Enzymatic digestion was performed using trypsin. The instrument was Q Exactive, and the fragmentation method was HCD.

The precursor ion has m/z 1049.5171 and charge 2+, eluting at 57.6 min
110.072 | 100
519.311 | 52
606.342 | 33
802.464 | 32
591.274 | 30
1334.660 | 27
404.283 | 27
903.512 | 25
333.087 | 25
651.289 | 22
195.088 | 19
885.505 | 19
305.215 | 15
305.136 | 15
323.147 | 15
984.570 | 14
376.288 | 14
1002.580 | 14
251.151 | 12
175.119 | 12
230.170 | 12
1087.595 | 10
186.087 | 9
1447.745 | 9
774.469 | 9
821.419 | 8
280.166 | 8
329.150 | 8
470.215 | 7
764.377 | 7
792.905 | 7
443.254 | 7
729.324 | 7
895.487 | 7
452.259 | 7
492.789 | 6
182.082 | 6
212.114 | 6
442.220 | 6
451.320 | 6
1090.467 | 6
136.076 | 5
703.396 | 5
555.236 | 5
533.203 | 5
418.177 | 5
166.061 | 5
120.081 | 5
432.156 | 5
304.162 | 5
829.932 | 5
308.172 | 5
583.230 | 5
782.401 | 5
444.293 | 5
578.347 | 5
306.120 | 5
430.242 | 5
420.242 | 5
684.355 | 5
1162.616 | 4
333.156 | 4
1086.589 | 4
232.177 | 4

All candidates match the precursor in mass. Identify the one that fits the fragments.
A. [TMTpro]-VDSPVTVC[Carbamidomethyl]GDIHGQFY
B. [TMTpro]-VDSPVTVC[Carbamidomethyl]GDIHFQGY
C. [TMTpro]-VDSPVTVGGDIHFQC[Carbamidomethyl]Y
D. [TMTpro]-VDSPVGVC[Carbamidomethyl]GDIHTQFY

It's A: [TMTpro]-VDSPVTVC[Carbamidomethyl]GDIHGQFY. Matched fragment ions of the b and y series: 16 for A, 14 for B, 8 for C and 8 for D.

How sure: very high
What each peak is: 110.072 [immonium H], 120.081 [immonium F], 136.076 [immonium Y], 182.082 [y1], 186.087 [internal GQ], 195.088 [internal HG], 251.151 [internal IH], 305.215 [intact tag], 308.172 [internal IHG], 323.147 [internal HGQ], 329.150 [y2], 333.087 [internal C[Carbamidomethyl]GD], 333.156 [internal GQF], 376.288 [a1], 404.283 [b1], 418.177 [internal TVC[Carbamidomethyl]G], 432.156 [internal VC[Carbamidomethyl]GD], 470.215 [internal HGQF], 519.311 [b2], 578.347 [a3], 606.342 [b3], 651.289 [y5], 703.396 [b4], 764.377 [y6], 774.469 [a5], 792.905 [b12^2], 802.464 [b5], 821.419 [b13^2], 885.505 [b6-H2O], 903.512 [b6], 984.570 [b7-H2O], 1002.580 [b7], 1162.616 [b8], 1334.660 [b10], 1447.745 [b11]